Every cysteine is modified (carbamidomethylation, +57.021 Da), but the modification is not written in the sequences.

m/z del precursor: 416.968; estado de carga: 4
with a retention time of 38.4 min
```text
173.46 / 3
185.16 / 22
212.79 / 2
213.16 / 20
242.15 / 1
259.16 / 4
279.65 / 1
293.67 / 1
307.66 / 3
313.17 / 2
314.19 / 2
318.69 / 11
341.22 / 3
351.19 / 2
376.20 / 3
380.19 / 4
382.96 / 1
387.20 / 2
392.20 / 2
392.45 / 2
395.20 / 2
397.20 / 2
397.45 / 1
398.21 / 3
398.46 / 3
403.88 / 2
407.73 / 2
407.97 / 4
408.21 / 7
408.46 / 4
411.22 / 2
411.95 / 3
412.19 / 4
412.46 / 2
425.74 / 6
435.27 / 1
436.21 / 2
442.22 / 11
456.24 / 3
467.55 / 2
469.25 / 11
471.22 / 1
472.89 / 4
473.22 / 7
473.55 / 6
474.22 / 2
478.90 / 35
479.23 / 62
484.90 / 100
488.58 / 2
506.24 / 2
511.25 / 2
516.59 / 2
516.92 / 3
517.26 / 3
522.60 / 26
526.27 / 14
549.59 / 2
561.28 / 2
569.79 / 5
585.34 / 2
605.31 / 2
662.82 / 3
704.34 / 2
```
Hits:
1. VLQDASNSVDHRAPR	0.99
Intensity explained: 57% | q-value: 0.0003 | From protein: G-protein-signaling modulator 2 (Gpsm2, Q8VDU0) | Location: 464-478 | Protein's organism: Mus musculus | Order not fixed by the main ion series: H11-R15
Explained peaks: 318.69 y5++; 212.79 y5+++; 376.20 y6++; 425.74 y7++; 469.25 y8++; 313.17 y8+++; 526.27 y9++; 351.19 y9+++; 569.79 y10++; 380.19 y10+++; 605.31 y11++; 403.88 y11+++; 662.82 y12++; 442.22 y12+++; 484.90 y13+++; 522.60 y14+++; 392.20 y14++++; 213.16 b2; 341.22 b3; 456.24 b4; 517.26 y9-H2O++; 561.28 y10-NH3++; 185.16 a2; 242.15 int. LQ; 392.45 y14++++ 13C

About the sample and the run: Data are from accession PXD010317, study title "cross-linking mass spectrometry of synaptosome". Taxon: Mus musculus. The peptides result from digestion with trypsin. The measurements used LTQ Orbitrap Elite as the mass spectrometer and CID for fragmentation.